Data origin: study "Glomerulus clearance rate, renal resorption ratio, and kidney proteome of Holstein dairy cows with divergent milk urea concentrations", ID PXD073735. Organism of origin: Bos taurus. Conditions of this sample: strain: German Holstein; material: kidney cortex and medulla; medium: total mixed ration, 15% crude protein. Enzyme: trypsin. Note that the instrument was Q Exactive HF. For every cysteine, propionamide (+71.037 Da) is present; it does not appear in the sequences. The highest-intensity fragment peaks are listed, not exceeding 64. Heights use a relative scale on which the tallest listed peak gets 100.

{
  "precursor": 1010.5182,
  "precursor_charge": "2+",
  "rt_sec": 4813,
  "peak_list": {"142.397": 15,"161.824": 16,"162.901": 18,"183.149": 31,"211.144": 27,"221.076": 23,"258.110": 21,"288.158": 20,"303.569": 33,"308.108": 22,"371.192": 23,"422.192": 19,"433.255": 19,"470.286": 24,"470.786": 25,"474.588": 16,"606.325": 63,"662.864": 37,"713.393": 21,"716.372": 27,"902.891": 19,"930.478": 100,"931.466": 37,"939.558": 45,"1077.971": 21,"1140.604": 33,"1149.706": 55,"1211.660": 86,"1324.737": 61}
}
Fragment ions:
y2	221.076
y3	308.108
b3	433.255
b6	716.372
b8	930.478
b10	1140.604
b11^2+	606.325
b12	1324.737
b12^2+	662.864
b13^2+	713.393
internal IP-CO	183.149
internal IP	211.144
internal SSL	288.158
Hits:
  YRIPADVDPLAITSSLSSD 99%
Modified residues: none
Molecular formula: C88H142N22O32
Precursor mass error: +2.9 ppm
Bond coverage: 9 of 18
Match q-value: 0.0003
Source protein: Alpha-crystallin B chain (CRYAB, P02510)
Location: 122-140
Organism: Bos taurus
Specificity: one end was not made by the enzyme
Order taken from the database: Y1-I3, P4-D6, V7-D8, P9-L10, S14-L16, S18-D19